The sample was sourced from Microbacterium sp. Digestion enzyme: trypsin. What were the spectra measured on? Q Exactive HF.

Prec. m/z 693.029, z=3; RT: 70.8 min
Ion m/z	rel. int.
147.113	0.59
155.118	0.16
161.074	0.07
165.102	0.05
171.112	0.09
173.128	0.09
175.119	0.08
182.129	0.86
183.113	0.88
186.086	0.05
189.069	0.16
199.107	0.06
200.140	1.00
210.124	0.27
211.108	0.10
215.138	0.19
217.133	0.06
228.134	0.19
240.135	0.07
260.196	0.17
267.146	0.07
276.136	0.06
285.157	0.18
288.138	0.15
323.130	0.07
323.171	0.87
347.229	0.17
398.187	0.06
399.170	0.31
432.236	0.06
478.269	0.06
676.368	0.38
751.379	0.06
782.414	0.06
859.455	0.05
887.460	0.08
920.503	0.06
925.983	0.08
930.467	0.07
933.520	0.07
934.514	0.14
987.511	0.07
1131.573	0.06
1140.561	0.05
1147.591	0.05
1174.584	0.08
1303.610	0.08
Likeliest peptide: QVGMVFQRPNPFPTMSIK 0.99
PTMs: none | Formula: C94H149N25O24S2 | Monoisotopic mass: 2076.0649 Da | Intensity explained: 50% | Observed mass: 2076.065 Da | Order taken from the database: Q1-V2, M4-R8, P9-F12, P13-T14
What each peak is: 147.113 y(1), 260.196 y(2), 347.229 y(3), 478.269 y(4), 676.368 y(6), 1131.573 y(10), 228.134 b(2), 285.157 b(3), 210.124 b(2)-H2O, 211.108 b(2)-NH3, 267.146 b(3)-H2O, 398.187 b(4)-H2O, 399.170 b(4)-NH3, 1140.561 b(10)-NH3, 200.140 a(2), 161.074 internal GM-CO, 171.112 internal PT-CO, 189.069 internal GM, 199.107 internal PT, 276.136 internal FQ, 288.138 internal VGM, 432.236 internal FQR